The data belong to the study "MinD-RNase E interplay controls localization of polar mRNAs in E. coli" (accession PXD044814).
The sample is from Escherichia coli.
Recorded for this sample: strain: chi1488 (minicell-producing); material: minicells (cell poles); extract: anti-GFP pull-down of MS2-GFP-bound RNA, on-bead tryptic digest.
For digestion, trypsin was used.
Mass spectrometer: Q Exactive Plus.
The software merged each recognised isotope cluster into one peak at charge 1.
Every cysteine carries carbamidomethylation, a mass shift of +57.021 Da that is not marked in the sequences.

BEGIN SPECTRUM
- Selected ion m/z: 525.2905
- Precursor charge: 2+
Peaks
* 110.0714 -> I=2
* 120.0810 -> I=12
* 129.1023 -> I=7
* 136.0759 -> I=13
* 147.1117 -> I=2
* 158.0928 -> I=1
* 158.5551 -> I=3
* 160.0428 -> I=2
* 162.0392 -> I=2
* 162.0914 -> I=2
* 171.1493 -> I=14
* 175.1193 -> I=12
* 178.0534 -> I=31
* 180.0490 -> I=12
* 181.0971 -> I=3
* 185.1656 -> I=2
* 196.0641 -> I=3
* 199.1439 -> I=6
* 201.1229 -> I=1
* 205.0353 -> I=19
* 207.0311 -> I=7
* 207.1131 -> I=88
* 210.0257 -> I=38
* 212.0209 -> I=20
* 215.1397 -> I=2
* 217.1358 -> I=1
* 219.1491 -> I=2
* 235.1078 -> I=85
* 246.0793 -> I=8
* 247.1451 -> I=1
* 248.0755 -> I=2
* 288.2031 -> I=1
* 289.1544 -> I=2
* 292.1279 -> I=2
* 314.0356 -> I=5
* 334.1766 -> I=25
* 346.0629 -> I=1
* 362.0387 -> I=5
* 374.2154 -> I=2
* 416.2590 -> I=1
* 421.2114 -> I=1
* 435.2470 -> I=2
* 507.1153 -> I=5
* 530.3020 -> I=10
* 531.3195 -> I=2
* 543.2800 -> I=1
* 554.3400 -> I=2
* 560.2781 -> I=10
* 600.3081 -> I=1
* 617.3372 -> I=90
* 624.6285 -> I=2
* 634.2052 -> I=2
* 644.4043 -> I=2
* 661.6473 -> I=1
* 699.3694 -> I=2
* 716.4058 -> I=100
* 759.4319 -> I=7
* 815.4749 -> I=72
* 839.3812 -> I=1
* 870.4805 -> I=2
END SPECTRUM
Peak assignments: 120.0810 imm(F) | 158.0928 y1-NH3 | 171.1493 internal-VV-CO | 175.1193 y1 | 199.1439 internal-VV | 207.1131 a2 | 219.1491 internal-FV-CO | 235.1078 b2 | 247.1451 internal-FV | 288.2031 y2 | 334.1766 b3 | 416.2590 y3 | 530.3020 y4 | 600.3081 y5-NH3 | 617.3372 y5 | 716.4058 y6 | 815.4749 y7
Sequence: SFVVSNQLR
Confidence: 99%
Other contenders: none
Formula: C46H76N14O14
Calculated monoisotopic mass: 1048.5665 Da
Error: -0.1 ppm
Intensity explained: 68%
Cleavages seen: 7 of 8
Protein match: Methyl-accepting chemotaxis protein II (tar, P07017)
Species: Escherichia coli
Precursor neutral mass: 1048.566 Da